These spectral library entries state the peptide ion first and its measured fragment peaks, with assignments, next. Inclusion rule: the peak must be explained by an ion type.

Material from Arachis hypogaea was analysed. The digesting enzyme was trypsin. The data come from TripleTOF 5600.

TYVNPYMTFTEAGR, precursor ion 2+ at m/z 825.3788
136.074   245 Imm-Y;
237.121   659 a2;
265.121   346 b2;
364.194   81 b3;
680.345   156 y6;
781.385   256 y7;
912.439   190 y8;
1075.491   78 y9;
1172.538   999 y10
Confidence: 99%

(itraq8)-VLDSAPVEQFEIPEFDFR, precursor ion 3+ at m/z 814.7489
158.091   107 y1-NH3;
169.131   211 internal PV-CO;
175.115   195 y1;
197.127   212 internal PV;
227.102   225 internal PE;
277.115   149 internal FE;
284.136   119 y4-NH3²⁺;
305.159   103 y2-NH3;
305.209   172 whole tag;
322.188   999 y2;
404.277   617 b1;
454.228   199 internal PVEQ;
517.359   185 b2;
584.280   183 y4;
632.382   298 b3;
701.407   122 b4-H2O;
713.322   103 y5;
719.416   211 b4;
772.450   260 b5-H2O;
790.471   530 b5;
793.357   99 y6-NH3;
810.374   990 y6;
923.469   234 y7;
1052.496   143 y8;
1115.640   127 b8;
1199.597   153 y9
Confidence: 99%